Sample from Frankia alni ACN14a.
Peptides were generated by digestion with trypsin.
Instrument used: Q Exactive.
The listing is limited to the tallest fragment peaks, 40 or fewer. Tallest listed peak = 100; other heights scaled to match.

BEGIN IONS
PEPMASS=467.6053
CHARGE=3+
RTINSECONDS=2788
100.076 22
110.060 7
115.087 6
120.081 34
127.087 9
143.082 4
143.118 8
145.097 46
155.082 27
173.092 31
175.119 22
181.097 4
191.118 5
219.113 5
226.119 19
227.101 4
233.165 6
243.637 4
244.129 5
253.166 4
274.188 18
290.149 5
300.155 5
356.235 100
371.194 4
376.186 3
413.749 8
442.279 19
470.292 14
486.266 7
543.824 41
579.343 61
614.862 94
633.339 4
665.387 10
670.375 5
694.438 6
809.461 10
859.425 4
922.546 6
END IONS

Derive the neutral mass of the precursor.
Neutral mass: 1399.794 Da; formula: (m/z − 1.00728) × 3.

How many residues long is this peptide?
It has 13 residues.

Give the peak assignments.
175.12 y1 +R
442.28 y4 +PGL
356.24 y6++ +LR
413.75 y7++ +D
470.29 y8++ +L
543.82 y9++ +F
579.34 y10++ +A
614.86 y11++ +A
665.39 y12++ +T
173.09 b2 +AT
244.13 b3 +A
694.44 y6-NH3
809.46 y7-NH3
922.55 y8-NH3
155.08 b2-H2O
226.12 b3-H2O
145.10 a2
115.09 int. AA-CO
143.08 int. AA
191.12 int. AF-CO
219.11 int. AF
290.15 int. AAF
376.19 int. FLD
120.08 Imm-F

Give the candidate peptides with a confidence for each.
ATAAFLDLRPGLR [0.99]